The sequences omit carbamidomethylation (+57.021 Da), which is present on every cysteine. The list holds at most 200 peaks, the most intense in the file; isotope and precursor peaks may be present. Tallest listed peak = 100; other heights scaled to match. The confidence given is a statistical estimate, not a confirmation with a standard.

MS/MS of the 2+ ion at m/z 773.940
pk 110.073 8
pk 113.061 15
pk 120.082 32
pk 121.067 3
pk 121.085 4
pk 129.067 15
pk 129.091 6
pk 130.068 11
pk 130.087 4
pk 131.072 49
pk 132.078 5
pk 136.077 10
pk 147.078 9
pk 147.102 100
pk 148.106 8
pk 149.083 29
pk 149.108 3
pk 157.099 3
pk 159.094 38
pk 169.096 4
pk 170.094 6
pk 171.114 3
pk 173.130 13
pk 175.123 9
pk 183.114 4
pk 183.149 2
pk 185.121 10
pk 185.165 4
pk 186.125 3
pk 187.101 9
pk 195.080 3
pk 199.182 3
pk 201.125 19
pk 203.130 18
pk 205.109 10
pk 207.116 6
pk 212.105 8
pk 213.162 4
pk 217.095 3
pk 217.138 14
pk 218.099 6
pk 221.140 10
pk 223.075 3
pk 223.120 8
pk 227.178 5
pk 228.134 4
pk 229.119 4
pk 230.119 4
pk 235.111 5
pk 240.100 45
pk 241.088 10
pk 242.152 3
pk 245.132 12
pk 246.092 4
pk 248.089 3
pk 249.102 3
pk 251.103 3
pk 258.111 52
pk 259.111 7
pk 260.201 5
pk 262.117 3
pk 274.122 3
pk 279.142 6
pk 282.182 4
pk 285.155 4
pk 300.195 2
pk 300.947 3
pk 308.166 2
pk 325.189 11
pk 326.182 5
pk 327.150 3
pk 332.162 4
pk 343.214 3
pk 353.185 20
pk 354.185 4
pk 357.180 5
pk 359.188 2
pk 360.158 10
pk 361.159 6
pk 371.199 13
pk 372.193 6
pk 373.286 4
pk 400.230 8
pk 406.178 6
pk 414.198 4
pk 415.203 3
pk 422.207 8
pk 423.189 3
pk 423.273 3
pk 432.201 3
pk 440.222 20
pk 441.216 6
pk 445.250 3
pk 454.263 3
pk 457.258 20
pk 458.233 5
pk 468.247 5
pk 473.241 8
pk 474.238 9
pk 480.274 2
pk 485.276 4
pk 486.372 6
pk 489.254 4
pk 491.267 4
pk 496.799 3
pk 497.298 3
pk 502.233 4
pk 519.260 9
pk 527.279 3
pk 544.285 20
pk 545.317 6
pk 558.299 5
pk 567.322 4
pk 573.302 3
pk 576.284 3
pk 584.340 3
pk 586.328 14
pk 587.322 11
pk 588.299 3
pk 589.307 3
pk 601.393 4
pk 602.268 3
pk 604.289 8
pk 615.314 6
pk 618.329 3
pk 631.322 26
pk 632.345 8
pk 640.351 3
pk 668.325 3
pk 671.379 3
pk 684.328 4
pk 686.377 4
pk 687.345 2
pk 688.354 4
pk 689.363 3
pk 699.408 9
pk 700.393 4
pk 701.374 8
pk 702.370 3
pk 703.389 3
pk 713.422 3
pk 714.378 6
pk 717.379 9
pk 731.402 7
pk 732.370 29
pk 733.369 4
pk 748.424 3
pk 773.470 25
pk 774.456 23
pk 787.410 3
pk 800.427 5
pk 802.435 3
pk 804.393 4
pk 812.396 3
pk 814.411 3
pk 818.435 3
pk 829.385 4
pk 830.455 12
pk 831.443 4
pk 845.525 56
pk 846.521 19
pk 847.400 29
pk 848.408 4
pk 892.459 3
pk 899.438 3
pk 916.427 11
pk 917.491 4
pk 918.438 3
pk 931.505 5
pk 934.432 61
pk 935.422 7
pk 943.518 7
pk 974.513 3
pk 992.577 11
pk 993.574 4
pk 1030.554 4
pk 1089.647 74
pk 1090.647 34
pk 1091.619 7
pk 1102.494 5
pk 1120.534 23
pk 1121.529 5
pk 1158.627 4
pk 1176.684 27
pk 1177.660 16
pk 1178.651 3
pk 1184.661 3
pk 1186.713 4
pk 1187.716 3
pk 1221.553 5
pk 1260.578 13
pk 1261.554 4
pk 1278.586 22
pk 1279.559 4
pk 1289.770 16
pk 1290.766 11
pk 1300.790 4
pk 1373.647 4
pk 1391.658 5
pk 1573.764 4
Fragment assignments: y2 (260.201) | y3 (373.286) | y4 (486.372) | y5 (601.393) | y7 (845.525) | y8(2+) (496.799) | y9 (1089.647) | y10 (1176.684) | y11 (1289.770) | b2 (258.111) | b3 (371.199) | b4 (458.233) | y1-17 (130.087) | b2-18 (240.100) | b2-17 (241.088) | b3-18 (353.185) | b4-18 (440.222) | a2 (230.119) | internal-PFD (360.158) | internal-LSPF (445.250) | internal-PFPF (489.254) | internal-PFDLL (586.328) | internal-PFPFD (604.289) | imm F (120.082) | imm F 13C (121.085) | b3-18 13C (354.185) | y8(2+) 13C (497.298) | y7 13C (846.521) | y9 13C (1090.647) | y11 13C (1290.766)
Likeliest peptide: EQLSPFPFDLLLK
Reliability: 99%
Runners-up: -
Formula: C75H115N15O20
Monoisotopic mass: 1545.8443 Da
Matched intensity: 28%
Cleavages seen: 9 of 12
Protein: 2-oxoglutarate dehydrogenase complex component E1 (OGDH, Q02218)
Measured neutral mass: 1545.865 Da
Order not fixed by the main ion series: E1-Q2, P7-F8, L12-K13

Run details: Organism of origin: Homo sapiens. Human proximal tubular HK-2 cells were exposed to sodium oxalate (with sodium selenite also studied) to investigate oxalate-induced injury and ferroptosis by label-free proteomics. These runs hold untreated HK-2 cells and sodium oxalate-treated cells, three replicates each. Conditions of this sample: strain: HK-2; material: cells. The protein sample was treated with trypsin for digestion. Instrument = Q Exactive; fragmentation = HCD.